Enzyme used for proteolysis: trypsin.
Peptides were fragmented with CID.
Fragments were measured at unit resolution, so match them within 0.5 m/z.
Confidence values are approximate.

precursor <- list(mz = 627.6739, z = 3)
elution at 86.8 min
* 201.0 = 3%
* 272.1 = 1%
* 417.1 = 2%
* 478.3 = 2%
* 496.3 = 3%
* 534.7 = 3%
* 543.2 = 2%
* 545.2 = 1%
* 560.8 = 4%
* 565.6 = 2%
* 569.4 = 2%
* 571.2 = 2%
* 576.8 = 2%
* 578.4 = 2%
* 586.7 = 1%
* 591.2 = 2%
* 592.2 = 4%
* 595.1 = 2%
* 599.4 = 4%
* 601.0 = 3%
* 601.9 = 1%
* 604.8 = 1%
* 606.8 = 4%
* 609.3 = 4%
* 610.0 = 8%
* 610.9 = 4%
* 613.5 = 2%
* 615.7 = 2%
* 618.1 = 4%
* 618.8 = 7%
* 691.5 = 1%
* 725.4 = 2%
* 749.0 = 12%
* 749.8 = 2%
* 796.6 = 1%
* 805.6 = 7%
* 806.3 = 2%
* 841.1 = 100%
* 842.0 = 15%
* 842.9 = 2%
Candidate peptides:
1. SIALDIAELADSLHLGSR (99%)
Mods: none; Chemical formula: C81H137N23O28; Calculated monoisotopic mass: 1880.0003 Da; Precursor mass error: -0.2 ppm; Explained intensity: 59%; Backbone bonds with an ion: 7 of 17; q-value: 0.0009; Residues whose order the peaks leave open: S1-I2, D5-I6, L9-H14, L15-R18
Peak assignments: [(534.7, "y(10)++"), (599.4, "y(11)++"), (749.0, "y(14)++"), (805.6, "y(15)++"), (841.1, "y(16)++"), (201.0, "b(2)"), (613.5, "b(6)"), (725.4, "b(14)++")]